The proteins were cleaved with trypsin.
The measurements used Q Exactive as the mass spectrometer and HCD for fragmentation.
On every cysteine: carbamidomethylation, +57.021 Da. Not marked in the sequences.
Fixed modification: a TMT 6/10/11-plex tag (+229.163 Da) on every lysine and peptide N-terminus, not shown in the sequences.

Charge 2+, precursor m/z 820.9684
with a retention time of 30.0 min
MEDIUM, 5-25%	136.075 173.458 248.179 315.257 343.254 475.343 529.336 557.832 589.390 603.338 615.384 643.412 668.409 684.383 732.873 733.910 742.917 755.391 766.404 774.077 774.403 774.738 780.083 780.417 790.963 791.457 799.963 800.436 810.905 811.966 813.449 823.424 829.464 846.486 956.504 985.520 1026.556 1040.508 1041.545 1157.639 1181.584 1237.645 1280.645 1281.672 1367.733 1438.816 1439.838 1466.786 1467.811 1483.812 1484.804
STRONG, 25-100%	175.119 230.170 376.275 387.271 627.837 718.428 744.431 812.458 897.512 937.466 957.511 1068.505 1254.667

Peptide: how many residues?
It has 11 residues.

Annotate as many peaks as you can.
175.119 = y1, 387.271 = y3, 615.384 = y5, 744.431 = y6, 956.504 = y8, 343.254 = b1, 529.336 = b2, 897.512 = b5, 1026.556 = b6, 1254.667 = b8, 627.837 = b8++, 684.383 = b9++, 733.910 = b10++, 668.409 = b3-NH3, 1237.645 = b8-NH3, 315.257 = a1, 811.966 = parent-H2O++, 812.458 = parent-NH3++, 230.170 = cleaved tag

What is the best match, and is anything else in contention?
  LWRPDELDLVR: 99%